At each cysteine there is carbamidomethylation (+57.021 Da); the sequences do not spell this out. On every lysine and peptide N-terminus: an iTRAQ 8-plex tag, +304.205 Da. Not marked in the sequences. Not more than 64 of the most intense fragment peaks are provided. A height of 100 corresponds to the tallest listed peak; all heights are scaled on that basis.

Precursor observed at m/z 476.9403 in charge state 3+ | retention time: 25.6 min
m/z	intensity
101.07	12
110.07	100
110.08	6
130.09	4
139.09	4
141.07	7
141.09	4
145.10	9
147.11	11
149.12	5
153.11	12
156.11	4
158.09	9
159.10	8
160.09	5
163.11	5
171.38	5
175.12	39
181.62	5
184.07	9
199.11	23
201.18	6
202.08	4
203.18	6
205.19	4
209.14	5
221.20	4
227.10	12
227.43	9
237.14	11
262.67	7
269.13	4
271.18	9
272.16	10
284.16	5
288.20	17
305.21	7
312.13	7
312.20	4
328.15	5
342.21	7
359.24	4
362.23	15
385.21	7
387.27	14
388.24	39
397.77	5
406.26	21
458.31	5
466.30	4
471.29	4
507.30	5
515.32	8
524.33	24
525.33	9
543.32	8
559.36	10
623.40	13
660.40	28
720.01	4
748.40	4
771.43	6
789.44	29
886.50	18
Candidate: THPETTVALR [very strong, 99%]
Formula: C55[13C]7H105N18[15N]O19; Matched intensity: 53%; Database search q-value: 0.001; Species: Capra hircus; Residues the ladder does not order: none
Annotation: 175.12 y1 | 288.20 y2 | 359.24 y3 | 458.31 y4 | 559.36 y5 | 660.40 y6 | 789.44 y7 | 886.50 y8 | 406.26 b1 | 543.32 b2 | 272.16 b2++ | 385.21 b4++ | 158.09 y1-NH3 | 271.18 y2-NH3 | 342.21 y3-NH3 | 771.43 y7-H2O | 515.32 a2 | 199.11 PE-CO internal | 227.10 PE internal | 328.15 PET internal | 110.07 immonium H

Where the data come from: The sample was sourced from Capra hircus. Sample details: strain: Anhui white goat; material: ovary; itraq mix: prepubertal and pubertal ovaries. Digestion was done with trypsin. Tandem mass spectra were obtained on Q Exactive HF.